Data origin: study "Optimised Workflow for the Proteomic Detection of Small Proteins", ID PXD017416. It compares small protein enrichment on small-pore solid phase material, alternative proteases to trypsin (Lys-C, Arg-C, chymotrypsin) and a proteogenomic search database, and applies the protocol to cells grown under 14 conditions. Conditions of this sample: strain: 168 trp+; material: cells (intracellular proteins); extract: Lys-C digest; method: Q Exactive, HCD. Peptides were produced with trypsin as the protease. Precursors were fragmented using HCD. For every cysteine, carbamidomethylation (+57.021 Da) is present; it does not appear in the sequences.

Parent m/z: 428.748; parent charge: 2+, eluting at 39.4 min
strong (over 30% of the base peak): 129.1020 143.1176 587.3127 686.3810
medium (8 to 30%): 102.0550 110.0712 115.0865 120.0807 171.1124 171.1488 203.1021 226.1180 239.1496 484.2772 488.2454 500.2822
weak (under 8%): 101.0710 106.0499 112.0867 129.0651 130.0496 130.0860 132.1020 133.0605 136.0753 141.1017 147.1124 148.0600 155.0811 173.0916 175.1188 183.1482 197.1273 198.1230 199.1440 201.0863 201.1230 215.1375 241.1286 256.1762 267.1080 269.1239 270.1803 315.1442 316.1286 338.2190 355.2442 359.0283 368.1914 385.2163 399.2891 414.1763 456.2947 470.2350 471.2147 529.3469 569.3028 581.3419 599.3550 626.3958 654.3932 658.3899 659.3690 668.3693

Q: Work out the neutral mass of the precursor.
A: Neutral mass = 2 × (m/z − 1.00728) = 855.481 Da.

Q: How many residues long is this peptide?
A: Length: 8 residues.

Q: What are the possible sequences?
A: GIVVREPS, probability 98%

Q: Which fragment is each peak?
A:
143.1176  a(2)
686.3810  y(6)
587.3127  y(5)
171.1124  b(2)
488.2454  y(4)
171.1488  int. VV-28
203.1021  y(2)
102.0550  immonium E
355.2442  int. VVR
199.1440  int. VV
112.0867  immonium R-17
569.3028  y(5)-18
270.1803  b(3)
654.3932  b(6)
668.3693  y(6)-18
385.2163  int. VRE
471.2147  y(4)-17
626.3958  a(6)
256.1762  int. VR
106.0499  y(1)
470.2350  y(4)-18

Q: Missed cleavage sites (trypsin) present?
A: Missed sites: 1, after R5.

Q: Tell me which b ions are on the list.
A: b2, b3 and b6.

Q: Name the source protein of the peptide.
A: Cell shape-determining protein MreB (mreB, Q01465), residues 26 to 33.

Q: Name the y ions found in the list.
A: y1, y2, y4, y5 and y6.